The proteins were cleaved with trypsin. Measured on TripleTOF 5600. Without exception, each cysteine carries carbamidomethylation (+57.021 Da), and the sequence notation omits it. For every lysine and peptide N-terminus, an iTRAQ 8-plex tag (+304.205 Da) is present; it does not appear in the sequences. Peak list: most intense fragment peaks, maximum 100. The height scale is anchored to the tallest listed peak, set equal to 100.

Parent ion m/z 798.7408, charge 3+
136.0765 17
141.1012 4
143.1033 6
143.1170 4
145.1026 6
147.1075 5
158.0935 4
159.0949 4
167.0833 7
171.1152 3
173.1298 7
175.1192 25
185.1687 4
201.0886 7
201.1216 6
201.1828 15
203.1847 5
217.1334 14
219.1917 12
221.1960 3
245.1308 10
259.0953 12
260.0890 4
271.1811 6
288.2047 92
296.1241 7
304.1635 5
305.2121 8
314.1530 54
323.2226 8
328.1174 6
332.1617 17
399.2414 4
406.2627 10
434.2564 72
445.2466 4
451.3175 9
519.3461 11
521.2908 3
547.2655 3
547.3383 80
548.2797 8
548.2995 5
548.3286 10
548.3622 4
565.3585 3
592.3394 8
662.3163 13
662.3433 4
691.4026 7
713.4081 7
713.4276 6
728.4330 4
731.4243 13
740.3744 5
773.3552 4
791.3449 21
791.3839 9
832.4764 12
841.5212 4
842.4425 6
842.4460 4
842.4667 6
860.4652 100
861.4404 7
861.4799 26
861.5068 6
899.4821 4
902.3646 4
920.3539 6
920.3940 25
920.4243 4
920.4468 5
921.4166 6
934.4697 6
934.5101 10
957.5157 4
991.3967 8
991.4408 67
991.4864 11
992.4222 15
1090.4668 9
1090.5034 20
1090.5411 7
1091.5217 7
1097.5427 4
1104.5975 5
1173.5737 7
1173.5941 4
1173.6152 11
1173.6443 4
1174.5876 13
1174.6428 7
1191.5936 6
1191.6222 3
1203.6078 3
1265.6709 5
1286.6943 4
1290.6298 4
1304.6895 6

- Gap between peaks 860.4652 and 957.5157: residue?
  The distance between the peaks is 97.0505, which fits the residue mass of proline (P), 97.0528.

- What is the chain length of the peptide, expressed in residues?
  19 amino acid residues.

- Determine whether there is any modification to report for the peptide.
  No modification to report.

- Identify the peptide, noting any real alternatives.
  ELPSEPFSLVAEEDSGDLR (0.99)

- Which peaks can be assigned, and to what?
  175.1192 is y1; 288.2047 is y2; 662.3163 is y6; 791.3449 is y7; 920.3940 is y8; 991.4408 is y9; 1090.5034 is y10; 1203.6078 is y11; 1290.6298 is y12; 434.2564 is b1; 547.3383 is b2; 731.4243 is b4; 860.4652 is b5; 957.5157 is b6; 1104.5975 is b7; 1191.6222 is b8; 1304.6895 is b9; 158.0935 is y1-NH3; 271.1811 is y2-NH3; 773.3552 is y7-H2O; 713.4081 is b4-H2O; 842.4460 is b5-H2O; 1173.6152 is b8-H2O; 1286.6943 is b9-H2O; 406.2627 is a1; 519.3461 is a2; 832.4764 is a5; 173.1298 is int. SL-CO; 201.0886 is int. AE; 201.1216 is int. SL; 217.1334 is int. PF-CO; 245.1308 is int. PF; 259.0953 is int. EE; 260.0890 is int. DSG; 314.1530 is int. PFS-H2O; 332.1617 is int. PFS; 445.2466 is int. PFSL; 305.2121 is cleaved tag

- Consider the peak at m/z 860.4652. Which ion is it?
  At m/z 860.4652 the ion is b5, which denotes the first 5 residues (ELPSE), charge 1+.

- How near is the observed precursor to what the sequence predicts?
  Expected m/z 798.7374; deviation +4.2 ppm.

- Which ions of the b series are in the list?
  b1, b2, b4, b5, b6, b7, b8 and b9.

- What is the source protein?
  3'(2'),5'-bisphosphate nucleotidase (Ahy_B03g062042, A0A444ZSZ3), residues 129 to 147.